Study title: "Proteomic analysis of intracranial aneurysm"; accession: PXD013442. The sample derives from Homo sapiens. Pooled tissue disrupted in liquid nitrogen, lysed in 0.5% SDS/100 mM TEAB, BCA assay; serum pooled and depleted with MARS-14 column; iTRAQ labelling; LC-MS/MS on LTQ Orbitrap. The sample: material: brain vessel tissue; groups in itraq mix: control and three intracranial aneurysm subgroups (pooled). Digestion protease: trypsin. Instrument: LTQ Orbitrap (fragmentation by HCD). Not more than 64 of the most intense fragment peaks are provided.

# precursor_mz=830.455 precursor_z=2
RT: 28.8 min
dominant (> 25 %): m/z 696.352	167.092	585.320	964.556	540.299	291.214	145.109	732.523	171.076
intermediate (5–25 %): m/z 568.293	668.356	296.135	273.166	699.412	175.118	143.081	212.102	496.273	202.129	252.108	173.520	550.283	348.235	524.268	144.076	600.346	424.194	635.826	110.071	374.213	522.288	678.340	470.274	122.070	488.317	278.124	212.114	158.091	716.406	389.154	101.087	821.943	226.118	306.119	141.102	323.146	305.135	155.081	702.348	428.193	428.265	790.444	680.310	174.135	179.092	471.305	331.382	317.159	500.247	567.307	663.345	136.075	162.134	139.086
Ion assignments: 110.07 [Imm-H], 145.11 [cleaved tag], 158.09 [y1-NH3], 175.12 [y1], 273.17 [b1], 374.21 [b2], 424.19 [int TH[Carbamidomethyl]Q], 488.32 [y4], 540.30 [a3], 550.28 [b3-H2O], 568.29 [b3], 668.36 [a4], 678.34 [b4-H2O], 696.35 [b4], 699.41 [y6], 821.94 [prec-NH3++], 964.56 [y9]
Potential peptides: {"[iTRAQ4plex]-QTH[Carbamidomethyl]QPPAPNSLIR": 0.90}
Formula: C69[13C]3H118N23[15N]O21 | Calculated monoisotopic mass: 1658.8974 Da | Backbone bonds with an ion: 7 of 12 | Protein match: Complement C1q subcomponent subunit C (C1QC, P02747) | Species: Homo sapiens | Stretches of unproven order: P5-A7, P8-N9, S10-I12